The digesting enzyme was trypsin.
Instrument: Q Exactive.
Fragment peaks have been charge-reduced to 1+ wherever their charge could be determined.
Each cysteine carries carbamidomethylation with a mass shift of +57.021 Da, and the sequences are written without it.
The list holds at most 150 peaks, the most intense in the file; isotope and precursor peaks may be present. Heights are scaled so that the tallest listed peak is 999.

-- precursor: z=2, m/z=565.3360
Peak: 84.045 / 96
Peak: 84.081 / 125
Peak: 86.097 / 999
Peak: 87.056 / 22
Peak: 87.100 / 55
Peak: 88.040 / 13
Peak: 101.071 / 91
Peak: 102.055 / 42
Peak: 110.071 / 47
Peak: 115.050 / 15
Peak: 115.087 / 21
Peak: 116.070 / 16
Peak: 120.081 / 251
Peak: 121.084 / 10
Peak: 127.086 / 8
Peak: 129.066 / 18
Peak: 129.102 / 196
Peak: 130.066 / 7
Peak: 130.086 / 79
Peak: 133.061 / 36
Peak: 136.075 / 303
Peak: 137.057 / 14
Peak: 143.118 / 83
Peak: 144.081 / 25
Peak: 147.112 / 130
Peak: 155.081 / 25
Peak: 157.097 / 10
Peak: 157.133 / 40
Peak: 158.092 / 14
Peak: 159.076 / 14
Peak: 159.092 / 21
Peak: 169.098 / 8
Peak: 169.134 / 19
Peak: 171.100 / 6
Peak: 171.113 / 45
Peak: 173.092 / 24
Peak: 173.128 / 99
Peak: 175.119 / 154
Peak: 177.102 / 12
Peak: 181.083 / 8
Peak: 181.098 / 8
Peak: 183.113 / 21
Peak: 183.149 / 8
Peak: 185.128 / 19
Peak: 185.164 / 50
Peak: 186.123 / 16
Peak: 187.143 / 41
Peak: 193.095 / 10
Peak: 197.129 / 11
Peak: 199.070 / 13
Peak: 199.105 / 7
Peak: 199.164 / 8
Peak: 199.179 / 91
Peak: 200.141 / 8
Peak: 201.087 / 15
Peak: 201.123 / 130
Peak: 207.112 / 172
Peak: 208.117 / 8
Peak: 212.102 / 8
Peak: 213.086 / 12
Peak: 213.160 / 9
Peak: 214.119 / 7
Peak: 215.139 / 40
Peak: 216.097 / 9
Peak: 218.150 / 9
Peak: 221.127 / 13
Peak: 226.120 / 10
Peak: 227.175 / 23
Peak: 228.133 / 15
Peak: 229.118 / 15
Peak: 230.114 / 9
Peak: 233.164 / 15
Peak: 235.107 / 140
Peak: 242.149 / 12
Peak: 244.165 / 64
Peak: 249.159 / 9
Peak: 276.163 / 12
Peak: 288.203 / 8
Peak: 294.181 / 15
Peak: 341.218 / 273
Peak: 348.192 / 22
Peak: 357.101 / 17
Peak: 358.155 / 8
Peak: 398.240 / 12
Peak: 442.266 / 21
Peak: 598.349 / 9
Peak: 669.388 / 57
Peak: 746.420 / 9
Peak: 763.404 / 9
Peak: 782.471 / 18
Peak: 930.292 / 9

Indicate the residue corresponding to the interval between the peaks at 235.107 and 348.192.
That is a gap of 113.085, so it matches leucine or isoleucine (L/I) (residue mass 113.084).

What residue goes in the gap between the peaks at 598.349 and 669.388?
Observed difference: 71.039. Matching residue: alanine (A). Residue mass: 71.037.

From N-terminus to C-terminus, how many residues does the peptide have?
It contains 11 residues.

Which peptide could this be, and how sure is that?
AYILAGVTPPK [99%]

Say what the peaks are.
Imm-K-17 at 84.081 | Imm-L/I at 86.097 | Imm-L/I+i at 87.100 | int AG-28 at 101.071 | int AG at 129.066 | y1-18 at 129.102 | y1-17 at 130.086 | Imm-Y at 136.075 | y1 at 147.112 | int GV at 157.097 | int LA-28 at 157.133 | int TP-28 at 171.113 | int VT-28 at 173.128 | int TP-18 at 181.098 | int VT-18 at 183.113 | int LA at 185.128 | int TP at 199.105 | int IL-28 at 199.179 | int VT at 201.123 | a2 at 207.112 | a2+i at 208.117 | int IL at 227.175 | int AGV at 228.133 | b2 at 235.107 | int LAG at 242.149 | y2 at 244.165 | y3 at 341.218 | b3 at 348.192 | y4 at 442.266 | y6 at 598.349 | y7 at 669.388 | y8 at 782.471

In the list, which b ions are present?
b2 and b3.

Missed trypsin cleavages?
There are none.

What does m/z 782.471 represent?
m/z: 782.471 | Ion: y8 | Description: the last 8 residues (LAGVTPPK), charge 1+